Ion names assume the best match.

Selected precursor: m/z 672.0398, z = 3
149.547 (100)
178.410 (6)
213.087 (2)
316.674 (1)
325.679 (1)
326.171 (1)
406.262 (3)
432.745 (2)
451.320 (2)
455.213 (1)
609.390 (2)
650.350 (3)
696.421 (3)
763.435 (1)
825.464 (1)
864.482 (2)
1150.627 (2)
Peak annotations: 406.262 is b1, 451.320 is y1, 609.390 is y3, 650.350 is b3, 696.421 is y4, 763.435 is b4, 825.464 is y5, 864.482 is b5, 1150.627 is y8
Suggested sequence: [TMTpro]-TPM[Oxidation]ITPDLESGTK[TMTpro], fairly high
Formula: C75[13C]14H150N16[15N]4O29S
Theoretical neutral mass: 2013.0949 Da
Precursor mass error: +1.3 ppm
Explained intensity: 15%
Bond coverage: 8 of 12
From protein: Plexin-A1 (PLXNA1, Q9UIW2)
Organism: Homo sapiens
Residues whose order the peaks leave open: P2-M3, P6-L8, G11-T12

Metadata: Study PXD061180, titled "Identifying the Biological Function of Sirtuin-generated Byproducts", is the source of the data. The sample was taken from Homo sapiens. The sample: strain: HCT116; material: cell lysate; extract: soluble fraction after 48-58 °C heat gradient; multiplexed treatments: water control, O-acetyl-ADP-ribose, ADP-ribose, nicotinamide, NAD, AMP (1 mM each). The protein sample was treated with trypsin for digestion. Acquisition details: instrument Orbitrap Fusion Lumos, fragmentation HCD.